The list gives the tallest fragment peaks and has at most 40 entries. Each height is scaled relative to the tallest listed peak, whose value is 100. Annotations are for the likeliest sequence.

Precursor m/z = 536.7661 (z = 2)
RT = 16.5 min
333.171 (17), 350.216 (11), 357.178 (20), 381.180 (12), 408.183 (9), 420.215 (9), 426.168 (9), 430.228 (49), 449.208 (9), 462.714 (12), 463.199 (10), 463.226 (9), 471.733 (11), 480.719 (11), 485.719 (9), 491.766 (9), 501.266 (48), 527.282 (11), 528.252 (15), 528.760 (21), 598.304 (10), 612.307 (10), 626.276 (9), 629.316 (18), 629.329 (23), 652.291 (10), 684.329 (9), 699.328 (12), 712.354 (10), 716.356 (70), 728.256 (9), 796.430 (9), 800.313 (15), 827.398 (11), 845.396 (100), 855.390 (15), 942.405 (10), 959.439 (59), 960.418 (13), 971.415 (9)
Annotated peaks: y4 at 430.228, y5 +A at 501.266, y6 +Q at 629.329, y7 +S at 716.356, y8 +E at 845.396, y9 +N at 959.439, b3 +LNE at 357.178, y7-NH3 at 699.328, y9-NH3 at 942.405, b6-NH3 at 626.276, prec-NH3++ at 528.252
Top candidate: LNESQAPKAD 99%
Mods: none
Calculated mass: 1071.5197 Da
Precursor mass error: -1.9 ppm
Share of listed intensity explained: 56%
Bonds covered: 6 of 9
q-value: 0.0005
Specificity: one end was not made by the enzyme

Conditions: Sample source (organism): Candidatus Lokiarchaeum ossiferum. The sample: material: formaldehyde-crosslinked cell lysate; treatment: anti-Lokiactin antibody pull-down; extract: immunoprecipitation, on-bead digest. The proteins underwent trypsin digestion. Instrument = timsTOF HT.